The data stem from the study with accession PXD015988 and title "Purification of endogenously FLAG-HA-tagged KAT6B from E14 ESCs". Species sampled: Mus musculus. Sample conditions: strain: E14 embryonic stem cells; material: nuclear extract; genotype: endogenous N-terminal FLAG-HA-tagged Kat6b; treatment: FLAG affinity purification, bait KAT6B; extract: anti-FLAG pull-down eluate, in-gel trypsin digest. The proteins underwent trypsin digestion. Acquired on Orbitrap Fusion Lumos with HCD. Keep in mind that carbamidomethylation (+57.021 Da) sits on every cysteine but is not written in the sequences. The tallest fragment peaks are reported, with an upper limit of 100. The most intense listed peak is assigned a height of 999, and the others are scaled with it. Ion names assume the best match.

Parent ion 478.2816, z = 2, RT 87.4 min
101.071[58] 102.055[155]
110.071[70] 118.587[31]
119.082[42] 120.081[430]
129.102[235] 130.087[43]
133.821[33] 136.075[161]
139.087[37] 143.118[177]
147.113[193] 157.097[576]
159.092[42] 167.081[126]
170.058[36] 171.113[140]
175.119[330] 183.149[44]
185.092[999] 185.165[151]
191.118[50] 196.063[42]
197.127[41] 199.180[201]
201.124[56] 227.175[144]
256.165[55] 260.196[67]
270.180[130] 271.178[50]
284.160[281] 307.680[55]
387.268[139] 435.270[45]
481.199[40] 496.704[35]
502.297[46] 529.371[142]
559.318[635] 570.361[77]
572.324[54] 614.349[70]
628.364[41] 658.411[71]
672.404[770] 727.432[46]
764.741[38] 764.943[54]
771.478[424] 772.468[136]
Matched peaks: immonium Q at 101.071, y1-H2O at 129.102, y1-NH3 at 130.087, int. LG-CO at 143.118, y1 at 147.113, a2 at 157.097, b2-H2O at 167.081, int. LG at 171.113, b2 at 185.092, int. PV at 197.127, int. IL-CO at 199.180, int. IL at 227.175, a3 at 256.165, b3 at 284.160, y6 at 672.404, y7 at 771.478
Candidates, best first:
- SPVQNILGK [moderate, 80%]